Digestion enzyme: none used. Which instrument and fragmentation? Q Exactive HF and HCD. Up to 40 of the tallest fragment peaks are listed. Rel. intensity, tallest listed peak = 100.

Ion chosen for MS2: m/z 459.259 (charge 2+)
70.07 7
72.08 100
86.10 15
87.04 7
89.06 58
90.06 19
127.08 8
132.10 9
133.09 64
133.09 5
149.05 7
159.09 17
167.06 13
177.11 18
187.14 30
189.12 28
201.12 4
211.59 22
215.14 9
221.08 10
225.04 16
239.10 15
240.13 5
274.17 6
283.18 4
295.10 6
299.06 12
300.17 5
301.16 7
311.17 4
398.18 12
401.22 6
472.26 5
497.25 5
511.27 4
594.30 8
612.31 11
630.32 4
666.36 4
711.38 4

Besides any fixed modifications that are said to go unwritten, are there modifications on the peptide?
No modifications to list.

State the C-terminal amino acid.
Alanine (A).

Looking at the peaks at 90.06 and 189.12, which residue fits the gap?
The two peaks differ by 99.06; this matches valine (V), residue mass 99.07.

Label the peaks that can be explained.
72.08: V immonium, 187.14: a2, 189.12: y2, 90.06: y1, 159.09: W immonium, 86.10: L/I immonium, 612.31: b6-H2O, 215.14: b2, 401.22: b3, 472.26: b4, 300.17: int(LW), 511.27: b5-H2O, 201.12: int(TV), 630.32: b6, 711.38: b7-H2O

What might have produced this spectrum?
TLWAGTVVA, almost certain

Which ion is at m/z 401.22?
m/z 401.22 is due to b3, that is, the first 3 residues (TLW), charge 1+.

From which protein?
Probable phospholipid-transporting ATPase IIA (ATP9A, O75110), residues 257 to 265.